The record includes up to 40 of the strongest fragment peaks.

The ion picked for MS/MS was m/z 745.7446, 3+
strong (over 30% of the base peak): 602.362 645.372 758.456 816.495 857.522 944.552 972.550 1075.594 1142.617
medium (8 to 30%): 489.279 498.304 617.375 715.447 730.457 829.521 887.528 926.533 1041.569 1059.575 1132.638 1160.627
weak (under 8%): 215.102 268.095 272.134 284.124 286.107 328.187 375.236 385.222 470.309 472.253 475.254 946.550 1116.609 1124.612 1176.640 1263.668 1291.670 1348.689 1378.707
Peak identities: 215.102 -> int(VD); 272.134 -> b2; 328.187 -> int(LVD); 375.236 -> y3; 385.222 -> b3; 470.309 -> a4; 472.253 -> y4-NH3; 475.254 -> int(FLVD); 489.279 -> y4; 498.304 -> b4; 602.362 -> y5; 617.375 -> a5; 645.372 -> b5; 715.447 -> y6; 730.457 -> a6; 758.456 -> b6; 816.495 -> y7; 857.522 -> b7; 887.528 -> y8; 926.533 -> y9-H2O; 944.552 -> y9; 972.550 -> b8; 1041.569 -> b9-H2O; 1059.575 -> b9; 1075.594 -> y10; 1132.638 -> a10; 1142.617 -> b10-H2O; 1160.627 -> b10; 1176.640 -> y11; 1263.668 -> y12; 1291.670 -> b11; 1348.689 -> b12; 1378.707 -> y13
Proposed sequence: RDIIFLVDSTMGATLINSLR
Probability: 99%
Modified residues: none | Chemical formula: C98H167N27O30S | Theoretical neutral mass: 2234.2093 Da | Precursor mass error: +1.2 ppm | Share of listed intensity explained: 95% | Neutral mass: 2234.212 Da

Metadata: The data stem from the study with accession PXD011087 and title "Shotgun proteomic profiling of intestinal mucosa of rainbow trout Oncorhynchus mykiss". This one is from Oncorhynchus mykiss. Experimental condition: material: posterior intestinal mucosa; treatment: mock exposure (sterile tryptic soya broth); time: 3 days post exposure; extract: FASP tryptic digest. The digestion used trypsin. Acquisition instrument: TripleTOF 5600.